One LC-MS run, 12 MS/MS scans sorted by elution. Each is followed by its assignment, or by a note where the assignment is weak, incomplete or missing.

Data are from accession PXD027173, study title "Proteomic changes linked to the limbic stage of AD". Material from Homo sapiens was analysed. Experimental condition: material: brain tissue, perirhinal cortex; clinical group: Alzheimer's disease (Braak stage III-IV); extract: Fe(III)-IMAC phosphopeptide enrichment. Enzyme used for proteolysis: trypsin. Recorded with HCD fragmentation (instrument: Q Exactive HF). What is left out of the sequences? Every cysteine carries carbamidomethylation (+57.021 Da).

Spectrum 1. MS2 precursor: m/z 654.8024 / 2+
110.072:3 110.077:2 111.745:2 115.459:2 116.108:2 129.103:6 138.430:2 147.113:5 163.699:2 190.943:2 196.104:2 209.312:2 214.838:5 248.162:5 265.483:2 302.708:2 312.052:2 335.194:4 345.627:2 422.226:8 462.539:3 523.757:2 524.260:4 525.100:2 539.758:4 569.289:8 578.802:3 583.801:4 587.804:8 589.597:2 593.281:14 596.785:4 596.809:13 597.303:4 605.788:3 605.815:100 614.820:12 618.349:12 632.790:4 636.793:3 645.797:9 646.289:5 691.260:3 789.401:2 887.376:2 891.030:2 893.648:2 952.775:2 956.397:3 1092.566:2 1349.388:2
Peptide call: TERHS(ph)PVSSTK (confidence 99%)
Marked peaks:
y1+ +K: 147.113
y2+ +T: 248.162
y3+ +S: 335.194
y4+ +S: 422.226
y6+ +PV: 618.349
y9++ +RHS(ph): 539.758
b4+: 524.260
b5+ +S(ph): 691.260
b7+ +PV: 887.376
y1-H2O+: 129.103
b5-H3PO4+: 593.281
b7-H3PO4+: 789.401
b8-H2O+: 956.397
prec-H3PO4++: 605.815
prec-H2O++: 645.797
prec-NH3++: 646.289
immonium H: 110.072

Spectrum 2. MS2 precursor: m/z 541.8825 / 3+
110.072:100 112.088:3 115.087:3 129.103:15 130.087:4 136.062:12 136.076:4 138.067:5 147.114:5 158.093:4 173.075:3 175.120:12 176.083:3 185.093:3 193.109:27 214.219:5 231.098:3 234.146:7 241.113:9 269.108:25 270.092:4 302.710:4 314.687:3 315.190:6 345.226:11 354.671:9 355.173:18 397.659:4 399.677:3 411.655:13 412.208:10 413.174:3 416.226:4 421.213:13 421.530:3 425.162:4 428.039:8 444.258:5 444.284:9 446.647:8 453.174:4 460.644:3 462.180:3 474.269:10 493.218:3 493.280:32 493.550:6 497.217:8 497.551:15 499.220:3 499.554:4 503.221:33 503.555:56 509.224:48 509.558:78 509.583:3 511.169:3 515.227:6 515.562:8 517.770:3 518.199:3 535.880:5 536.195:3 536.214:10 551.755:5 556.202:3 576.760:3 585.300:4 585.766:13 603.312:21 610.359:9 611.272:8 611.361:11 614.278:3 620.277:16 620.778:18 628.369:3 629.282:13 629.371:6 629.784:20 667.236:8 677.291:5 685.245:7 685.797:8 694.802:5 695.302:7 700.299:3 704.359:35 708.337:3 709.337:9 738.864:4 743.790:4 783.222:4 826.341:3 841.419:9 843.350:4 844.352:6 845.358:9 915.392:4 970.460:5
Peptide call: HMSS(ph)MEHTEEGLR (confidence 85%) or HMS(ph)SMEHTEEGLR (confidence 10%)
Marked peaks (first sequence):
y1+ +R: 175.120
y3+ +GL: 345.226
y4+ +E: 474.269
y5+ +E: 603.312
y6+ +T: 704.359
y7+ +H: 841.419
y7++: 421.213
y8+ +E: 970.460
y12++: 743.790
b2+ +HM: 269.108
b6+: 783.222
b7++ +H: 460.644
b8++ +T: 511.169
y1-NH3+: 158.093
y5-H2O+: 585.300
y7-H2O++: 412.208
y10-H3PO4++: 585.766
y11-H3PO4++: 629.282
y12-H3PO4++: 694.802
b4-H3PO4+: 425.162
b5-H3PO4+: 556.202
b6-H3PO4+: 685.245
b7-H3PO4++: 411.655
b8-H3PO4++: 462.180
a2+: 241.113
prec-H3PO4+++: 509.224
prec-H2O+++: 535.880
immonium H: 110.072
immonium R-NH3: 112.088
prec-H3PO4+++ isotope: 509.558
y11-H3PO4++ isotope: 629.784
y12-H3PO4++ isotope: 695.302

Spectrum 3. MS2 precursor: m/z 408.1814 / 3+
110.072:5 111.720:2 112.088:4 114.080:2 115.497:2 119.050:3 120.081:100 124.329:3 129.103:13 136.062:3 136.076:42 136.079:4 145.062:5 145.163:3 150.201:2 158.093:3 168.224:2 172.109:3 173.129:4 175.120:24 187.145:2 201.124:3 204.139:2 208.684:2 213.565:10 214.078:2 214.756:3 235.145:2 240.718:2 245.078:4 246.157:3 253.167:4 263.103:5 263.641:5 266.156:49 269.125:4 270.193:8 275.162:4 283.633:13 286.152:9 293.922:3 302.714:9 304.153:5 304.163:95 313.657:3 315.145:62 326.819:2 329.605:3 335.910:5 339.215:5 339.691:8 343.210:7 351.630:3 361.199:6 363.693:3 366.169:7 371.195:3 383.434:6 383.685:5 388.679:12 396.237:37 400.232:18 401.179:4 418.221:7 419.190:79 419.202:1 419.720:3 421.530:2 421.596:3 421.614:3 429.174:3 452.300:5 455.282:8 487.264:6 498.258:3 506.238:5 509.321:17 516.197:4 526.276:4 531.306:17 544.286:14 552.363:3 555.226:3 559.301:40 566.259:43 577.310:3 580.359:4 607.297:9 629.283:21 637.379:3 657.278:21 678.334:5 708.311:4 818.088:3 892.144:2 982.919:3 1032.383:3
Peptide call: IRS(ph)GYFDER (confidence 99%)
Marked peaks:
y1+ +R: 175.120
y2+ +E: 304.163
y3+ +D: 419.190
y4+ +F: 566.259
y4++: 283.633
y8++: 555.226
b2+ +IR: 270.193
b5+ +S(ph)GY: 657.278
y1-NH3+: 158.093
y2-H2O+: 286.152
y3-H2O+: 401.179
y8-H3PO4++: 506.238
b2-NH3+: 253.167
b3-H3PO4+: 339.215
b4-H3PO4+: 396.237
b5-H3PO4+: 559.301
b8-NH3++: 516.197
a5+: 629.283
int(DE): 245.078
int(FD): 263.103
immonium R-NH3: 112.088
immonium F: 120.081
immonium Y: 136.076

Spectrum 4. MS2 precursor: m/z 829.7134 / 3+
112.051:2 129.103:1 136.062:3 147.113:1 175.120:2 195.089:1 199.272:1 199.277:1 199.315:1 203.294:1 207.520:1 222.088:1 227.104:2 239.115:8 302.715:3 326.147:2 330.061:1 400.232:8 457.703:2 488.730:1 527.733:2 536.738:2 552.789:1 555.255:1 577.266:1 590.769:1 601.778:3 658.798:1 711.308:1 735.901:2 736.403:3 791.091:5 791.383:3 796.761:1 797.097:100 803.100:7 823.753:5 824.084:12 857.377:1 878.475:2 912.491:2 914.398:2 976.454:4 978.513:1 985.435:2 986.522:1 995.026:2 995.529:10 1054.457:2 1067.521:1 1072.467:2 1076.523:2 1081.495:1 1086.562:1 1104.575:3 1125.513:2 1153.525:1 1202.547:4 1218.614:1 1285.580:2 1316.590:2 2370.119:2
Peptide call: THSAASSSQGASVNPEPLHSS(ph)LDK (confidence 45%) or THSAASSSQGASVNPEPLHS(ph)SLDK (confidence 45%)
Marked peaks (first sequence):
y1+ +K: 147.113
y8+: 976.454
y8++: 488.730
y10+ +PE: 1202.547
y10++: 601.778
y11+ +N: 1316.590
y11++: 658.798
y21++: 1081.495
b2+ +TH: 239.115
b3+ +S: 326.147
b6+ +AAS: 555.255
b9+ +SSQ: 857.377
b10+ +G: 914.398
b10++: 457.703
b11+ +A: 985.435
b12+ +S: 1072.467
b12++: 536.738
b14+ +VN: 1285.580
y1-H2O+: 129.103
y8-H3PO4+: 878.475
y10-H3PO4+: 1104.575
y10-H3PO4++: 552.789
y11-H3PO4+: 1218.614
b8-H2O+: 711.308
b12-H2O+: 1054.457
b12-H2O++: 527.733
b13-H2O+: 1153.525
b13-H2O++: 577.266

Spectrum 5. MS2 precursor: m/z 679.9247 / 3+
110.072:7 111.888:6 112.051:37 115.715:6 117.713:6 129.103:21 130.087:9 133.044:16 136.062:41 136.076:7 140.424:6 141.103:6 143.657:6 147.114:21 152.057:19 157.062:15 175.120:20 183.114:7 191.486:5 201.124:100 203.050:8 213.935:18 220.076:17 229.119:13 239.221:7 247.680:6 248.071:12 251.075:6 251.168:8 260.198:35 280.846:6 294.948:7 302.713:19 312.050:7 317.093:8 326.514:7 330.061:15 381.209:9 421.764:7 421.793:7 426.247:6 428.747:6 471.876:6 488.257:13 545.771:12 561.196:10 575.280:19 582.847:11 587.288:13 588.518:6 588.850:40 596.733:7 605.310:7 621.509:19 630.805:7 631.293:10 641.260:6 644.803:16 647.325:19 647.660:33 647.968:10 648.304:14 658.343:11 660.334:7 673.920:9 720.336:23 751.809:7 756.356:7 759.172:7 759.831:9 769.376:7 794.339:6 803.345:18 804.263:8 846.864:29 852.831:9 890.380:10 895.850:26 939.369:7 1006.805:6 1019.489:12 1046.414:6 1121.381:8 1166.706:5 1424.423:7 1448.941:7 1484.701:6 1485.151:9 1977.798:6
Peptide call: CSSSDDDT(ph)DVDMEGLRR (confidence 99%)
Marked peaks:
y1+ +R: 175.120
y4++ +GLR: 251.168
y6++ +ME: 381.209
y8++ +VD: 488.257
y9++ +D: 545.771
y15++: 895.850
y16++ +S: 939.369
b2+ +CS: 248.071
y10-H3PO4++: 587.288
y11-H3PO4++: 644.803
y13-H3PO4++: 759.831
y14-H3PO4++: 803.345
y15-H3PO4++: 846.864
y16-H3PO4++: 890.380
b3-H2O+: 317.093
a1+: 133.044
a2+: 220.076
prec-H2O+++: 673.920

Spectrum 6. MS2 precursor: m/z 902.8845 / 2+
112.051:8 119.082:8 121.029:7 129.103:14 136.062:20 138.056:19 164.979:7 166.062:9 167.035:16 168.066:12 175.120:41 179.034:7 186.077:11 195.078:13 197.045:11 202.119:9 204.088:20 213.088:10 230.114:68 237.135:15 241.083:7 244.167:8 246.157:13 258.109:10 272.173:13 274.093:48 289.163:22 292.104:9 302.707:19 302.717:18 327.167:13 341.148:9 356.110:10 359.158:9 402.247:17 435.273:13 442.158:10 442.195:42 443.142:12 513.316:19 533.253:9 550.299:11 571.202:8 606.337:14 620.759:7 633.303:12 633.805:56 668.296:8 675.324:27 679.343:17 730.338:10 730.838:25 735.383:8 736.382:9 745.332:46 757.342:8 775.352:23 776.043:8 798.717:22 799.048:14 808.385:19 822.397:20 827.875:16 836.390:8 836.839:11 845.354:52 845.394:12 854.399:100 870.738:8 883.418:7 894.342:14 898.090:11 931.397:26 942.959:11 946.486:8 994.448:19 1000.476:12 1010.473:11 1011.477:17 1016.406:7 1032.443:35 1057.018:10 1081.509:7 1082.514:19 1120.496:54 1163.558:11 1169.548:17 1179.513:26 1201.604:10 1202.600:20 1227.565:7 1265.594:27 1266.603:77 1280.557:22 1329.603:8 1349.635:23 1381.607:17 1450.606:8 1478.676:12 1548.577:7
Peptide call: TQET(ph)PSAQM(ox)EGFLNR (confidence 99%)
Marked peaks:
y1+ +R: 175.120
y2+ +N: 289.163
y3+ +L: 402.247
y5+ +GF: 606.337
y6+ +E: 735.383
y8+ +QM(ox): 1010.473
y9+ +A: 1081.509
y11+ +PS: 1265.594
y11++: 633.303
b2+ +TQ: 230.114
b3+ +E: 359.158
y11-CH4SO+: 1201.604
b2-NH3+: 213.088
b3-H2O+: 341.148
b4-H3PO4+: 442.195
a2+: 202.119

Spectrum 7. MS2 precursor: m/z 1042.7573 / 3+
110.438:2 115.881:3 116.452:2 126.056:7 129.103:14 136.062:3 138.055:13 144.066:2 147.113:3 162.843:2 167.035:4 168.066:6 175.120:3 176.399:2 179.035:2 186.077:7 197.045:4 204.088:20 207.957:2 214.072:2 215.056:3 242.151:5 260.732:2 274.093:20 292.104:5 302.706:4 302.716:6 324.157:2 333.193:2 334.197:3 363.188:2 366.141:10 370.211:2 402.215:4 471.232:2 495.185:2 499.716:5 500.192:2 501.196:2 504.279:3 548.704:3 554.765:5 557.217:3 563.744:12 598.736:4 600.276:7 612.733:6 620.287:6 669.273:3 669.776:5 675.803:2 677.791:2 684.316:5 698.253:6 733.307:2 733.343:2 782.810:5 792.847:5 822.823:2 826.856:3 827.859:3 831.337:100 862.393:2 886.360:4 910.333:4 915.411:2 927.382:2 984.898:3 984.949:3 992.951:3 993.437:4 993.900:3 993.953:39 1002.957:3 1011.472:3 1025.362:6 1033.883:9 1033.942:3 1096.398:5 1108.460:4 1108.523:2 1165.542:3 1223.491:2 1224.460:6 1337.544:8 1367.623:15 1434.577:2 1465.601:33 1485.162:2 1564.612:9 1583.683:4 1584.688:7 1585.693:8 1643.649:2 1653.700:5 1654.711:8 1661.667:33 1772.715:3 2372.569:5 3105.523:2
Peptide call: TSRGS(ph)EPDDAQLQPPEDDDMNEDTVER (confidence 75%) or TS(ph)RGSEPDDAQLQPPEDDDMNEDTVER (confidence 20%) or T(ph)SRGSEPDDAQLQPPEDDDMNEDTVER (confidence 5%)
Marked peaks (first sequence):
y1+ +R: 175.120
y4+ +TVE: 504.279
y7+ +NED: 862.393
y8+ +M: 993.437
y9+ +D: 1108.460
y10+ +D: 1223.491
y13+ +PED: 1564.612
y13++: 782.810
y14+ +P: 1661.667
y14++: 831.337
b4+: 402.215
b6+ +S(ph)E: 698.253
b8+ +PD: 910.333
b9+ +D: 1025.362
b10+ +A: 1096.398
b10++: 548.704
b11+ +Q: 1224.460
b11++: 612.733
b12+ +L: 1337.544
b12++: 669.273
b13+ +Q: 1465.601
b13++: 733.307
y14-H2O+: 1643.649
y14-NH3++: 822.823
b5-H3PO4+: 471.232
b6-H3PO4+: 600.276
b9-H3PO4+: 927.382
b10-H3PO4++: 499.716
b11-H3PO4++: 563.744
b12-H3PO4++: 620.287
b13-H3PO4+: 1367.623
b13-H3PO4++: 684.316
b16-NH3++: 886.360
int(QL): 242.151
int(PPE): 324.157
int(QLQ): 370.211

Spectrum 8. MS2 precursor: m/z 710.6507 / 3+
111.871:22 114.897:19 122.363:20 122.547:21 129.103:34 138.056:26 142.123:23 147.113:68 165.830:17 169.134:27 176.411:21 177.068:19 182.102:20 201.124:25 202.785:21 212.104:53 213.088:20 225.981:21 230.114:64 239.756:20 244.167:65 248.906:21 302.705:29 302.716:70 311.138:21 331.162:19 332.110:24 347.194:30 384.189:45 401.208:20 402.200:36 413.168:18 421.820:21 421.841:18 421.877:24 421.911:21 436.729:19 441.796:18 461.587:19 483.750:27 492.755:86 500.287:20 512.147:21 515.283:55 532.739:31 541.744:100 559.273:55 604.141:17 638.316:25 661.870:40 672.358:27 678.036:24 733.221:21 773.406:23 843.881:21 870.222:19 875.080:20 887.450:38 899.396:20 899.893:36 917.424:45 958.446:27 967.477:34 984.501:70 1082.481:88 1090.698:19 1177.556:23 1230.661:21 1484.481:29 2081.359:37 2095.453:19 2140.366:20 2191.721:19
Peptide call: TQTAIASEDMPNTLT(ph)EAEK (confidence 99%)
Marked peaks:
y1+ +K: 147.113
y3+ +AE: 347.194
y9+: 1082.481
y9++: 541.744
b2+ +TQ: 230.114
b3+ +T: 331.162
b4+ +A: 402.200
b5+ +I: 515.283
b9+: 917.424
y1-H2O+: 129.103
y5-H3PO4+: 559.273
y6-H3PO4+: 672.358
y7-H3PO4+: 773.406
y8-H3PO4+: 887.450
y9-H3PO4+: 984.501
y9-H3PO4++: 492.755
y9-H2O++: 532.739
b2-H2O+: 212.104
b2-NH3+: 213.088
b4-H2O+: 384.189
int(SED): 332.110

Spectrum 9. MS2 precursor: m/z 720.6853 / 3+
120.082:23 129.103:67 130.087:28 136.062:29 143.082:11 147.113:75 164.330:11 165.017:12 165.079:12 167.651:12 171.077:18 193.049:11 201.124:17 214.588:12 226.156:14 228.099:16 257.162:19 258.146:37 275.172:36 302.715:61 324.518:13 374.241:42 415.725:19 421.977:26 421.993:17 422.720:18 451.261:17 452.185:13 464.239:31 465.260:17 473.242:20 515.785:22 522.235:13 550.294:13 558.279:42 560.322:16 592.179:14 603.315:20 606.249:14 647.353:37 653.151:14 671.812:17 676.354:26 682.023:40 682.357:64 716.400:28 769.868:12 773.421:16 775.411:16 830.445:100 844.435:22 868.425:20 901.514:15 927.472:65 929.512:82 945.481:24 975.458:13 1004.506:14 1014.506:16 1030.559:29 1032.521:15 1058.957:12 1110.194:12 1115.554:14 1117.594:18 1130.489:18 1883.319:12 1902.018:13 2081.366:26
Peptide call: KPTEFIGGVTSTS(ph)QSWVQK (confidence 99%)
Marked peaks:
y1+ +K: 147.113
y2+ +Q: 275.172
y3+ +V: 374.241
y4+ +W: 560.322
y5+ +S: 647.353
y6+ +Q: 775.411
y8++ +TS(ph): 522.235
y9+ +S: 1130.489
b2+ +KP: 226.156
b5+ +TEF: 603.315
b6+ +I: 716.400
b7+ +G: 773.421
b8+ +G: 830.445
b8++: 415.725
b9+ +V: 929.512
b9++: 465.260
b10+ +T: 1030.559
b10++: 515.785
b11+ +S: 1117.594
y1-H2O+: 129.103
y1-NH3+: 130.087
y2-H2O+: 257.162
y2-NH3+: 258.146
y7-H3PO4+: 844.435
y7-H3PO4++: 422.720
y8-H3PO4+: 945.481
y8-H3PO4++: 473.242
y9-H3PO4+: 1032.521
b11-H2O++: 550.294
a9+: 901.514
int(VT): 201.124
immonium F: 120.082

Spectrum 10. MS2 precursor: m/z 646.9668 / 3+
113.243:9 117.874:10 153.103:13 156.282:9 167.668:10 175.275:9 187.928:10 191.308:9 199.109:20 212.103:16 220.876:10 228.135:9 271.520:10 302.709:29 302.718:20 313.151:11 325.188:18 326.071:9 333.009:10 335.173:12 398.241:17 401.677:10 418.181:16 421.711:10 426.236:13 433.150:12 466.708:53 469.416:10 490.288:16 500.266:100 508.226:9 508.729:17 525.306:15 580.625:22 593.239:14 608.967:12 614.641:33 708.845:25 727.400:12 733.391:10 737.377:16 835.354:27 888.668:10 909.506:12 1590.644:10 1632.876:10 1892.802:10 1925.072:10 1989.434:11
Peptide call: TPNIVTTVT(ph)PPGT(ph)PPMR (confidence 98%)
Marked peaks:
y4+: 500.266
y7+ +PGT(ph): 835.354
y7++: 418.181
y8++ +P: 466.708
b2+ +TP: 199.109
b3+ +N: 313.151
b4+ +I: 426.236
b5+ +V: 525.306
b7+ +TT: 727.400
y7-H3PO4+: 737.377
y9-H3PO4++: 508.226
b9-H3PO4+: 909.506
a4+: 398.241
int(PNI): 325.188
int(T(ph)PPG): 433.150

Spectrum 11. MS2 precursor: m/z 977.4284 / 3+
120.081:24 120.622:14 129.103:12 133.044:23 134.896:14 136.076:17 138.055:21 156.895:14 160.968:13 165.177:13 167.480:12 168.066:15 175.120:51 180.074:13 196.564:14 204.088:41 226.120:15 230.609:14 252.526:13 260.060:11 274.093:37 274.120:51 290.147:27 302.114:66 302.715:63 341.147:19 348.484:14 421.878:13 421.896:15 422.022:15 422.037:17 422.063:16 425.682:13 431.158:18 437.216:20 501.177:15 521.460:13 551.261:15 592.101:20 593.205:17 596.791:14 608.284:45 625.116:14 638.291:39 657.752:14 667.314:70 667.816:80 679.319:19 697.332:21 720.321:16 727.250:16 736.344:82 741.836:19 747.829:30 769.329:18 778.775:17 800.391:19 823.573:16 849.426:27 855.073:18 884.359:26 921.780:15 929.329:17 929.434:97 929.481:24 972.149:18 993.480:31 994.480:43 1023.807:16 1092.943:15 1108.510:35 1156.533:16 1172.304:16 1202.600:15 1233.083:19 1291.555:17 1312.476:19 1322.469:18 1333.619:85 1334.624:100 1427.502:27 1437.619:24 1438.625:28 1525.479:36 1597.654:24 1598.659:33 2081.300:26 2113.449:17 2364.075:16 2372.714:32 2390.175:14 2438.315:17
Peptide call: DSS(ph)PPGPRPTAFFCPQDGSLGAGSSAMR (confidence 55%) or DS(ph)SPPGPRPTAFFCPQDGSLGAGSSAMR (confidence 30%)
Marked peaks (first sequence):
y1+ +R: 175.120
y5+: 551.261
y6+ +G: 608.284
y7+ +A: 679.319
y8+ +G: 736.344
y9+ +L: 849.426
y11+ +GS: 993.480
y12+ +D: 1108.510
y14+ +PQ: 1333.619
y14++: 667.314
b13+: 1437.619
b14+ +C: 1597.654
b9-H3PO4++: 437.216
b12-H3PO4++: 596.791
int(PQD): 341.147
int(CPQD): 501.177
immonium F: 120.081
immonium C(cam): 133.044
y14++ isotope: 667.816
y14+ isotope: 1334.624
b13+ isotope: 1438.625
b14+ isotope: 1598.659

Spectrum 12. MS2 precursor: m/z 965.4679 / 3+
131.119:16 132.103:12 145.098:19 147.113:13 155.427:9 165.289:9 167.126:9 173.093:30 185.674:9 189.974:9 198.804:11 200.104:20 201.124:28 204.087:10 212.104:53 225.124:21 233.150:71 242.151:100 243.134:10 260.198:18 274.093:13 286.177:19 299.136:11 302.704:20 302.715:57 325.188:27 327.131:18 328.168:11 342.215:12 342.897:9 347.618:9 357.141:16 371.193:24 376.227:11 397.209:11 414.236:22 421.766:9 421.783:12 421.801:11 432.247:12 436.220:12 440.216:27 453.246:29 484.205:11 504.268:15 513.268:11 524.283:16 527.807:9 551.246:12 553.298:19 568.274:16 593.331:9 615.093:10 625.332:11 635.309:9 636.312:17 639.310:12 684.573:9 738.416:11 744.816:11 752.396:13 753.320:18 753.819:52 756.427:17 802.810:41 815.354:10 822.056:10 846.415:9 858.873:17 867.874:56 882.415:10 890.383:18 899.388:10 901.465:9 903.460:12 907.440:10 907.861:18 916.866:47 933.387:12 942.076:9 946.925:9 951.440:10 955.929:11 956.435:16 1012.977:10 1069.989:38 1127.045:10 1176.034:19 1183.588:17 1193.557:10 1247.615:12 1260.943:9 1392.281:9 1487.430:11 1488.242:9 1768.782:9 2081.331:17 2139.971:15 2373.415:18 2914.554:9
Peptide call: LQEAANYIES(ph)PDRETILDPNLQATL (confidence 85%)
Marked peaks:
y1+ +L: 132.103
y2+ +T: 233.150
y4+ +QA: 432.247
y7+ +PNL: 756.427
b2+ +LQ: 242.151
b3+ +E: 371.193
b5+ +AA: 513.268
b8+ +NYI: 903.460
b15++: 899.388
b16++ +I: 955.929
b18++ +LD: 1069.989
y3-H2O+: 286.177
y4-H2O+: 414.236
y7-H2O+: 738.416
b2-NH3+: 225.124
b15-H2O++: 890.383
b16-H2O++: 946.925
int(PNL): 325.188
int(DPN): 327.131
int(LDPN): 440.216
int(PNLQ): 453.246
int(PNLQA): 524.283
int(PNLQAT): 625.332
b16++ isotope: 956.435